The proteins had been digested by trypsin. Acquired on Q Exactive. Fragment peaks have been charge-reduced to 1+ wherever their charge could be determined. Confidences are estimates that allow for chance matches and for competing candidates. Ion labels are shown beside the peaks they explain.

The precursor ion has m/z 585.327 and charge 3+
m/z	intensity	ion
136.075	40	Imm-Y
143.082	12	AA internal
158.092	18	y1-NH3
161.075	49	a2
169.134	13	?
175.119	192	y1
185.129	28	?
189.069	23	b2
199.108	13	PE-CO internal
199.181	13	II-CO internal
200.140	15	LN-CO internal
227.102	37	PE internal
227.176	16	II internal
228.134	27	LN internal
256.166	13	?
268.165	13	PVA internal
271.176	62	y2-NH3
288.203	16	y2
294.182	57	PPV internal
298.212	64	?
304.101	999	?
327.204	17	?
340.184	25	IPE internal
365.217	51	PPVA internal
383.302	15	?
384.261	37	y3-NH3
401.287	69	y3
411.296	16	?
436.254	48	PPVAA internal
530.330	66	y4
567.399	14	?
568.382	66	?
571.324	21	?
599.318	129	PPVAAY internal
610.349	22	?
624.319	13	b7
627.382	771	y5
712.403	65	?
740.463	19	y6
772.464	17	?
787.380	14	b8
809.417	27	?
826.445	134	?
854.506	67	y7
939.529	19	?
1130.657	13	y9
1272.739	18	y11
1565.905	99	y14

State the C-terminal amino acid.
Arginine, i.e. R.

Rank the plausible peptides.
GMPPVAAYLNIPEIIR, 99%

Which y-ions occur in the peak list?
y1, y2, y3, y4, y5, y6, y7, y9, y11 and y14.

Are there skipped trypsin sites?
No, none.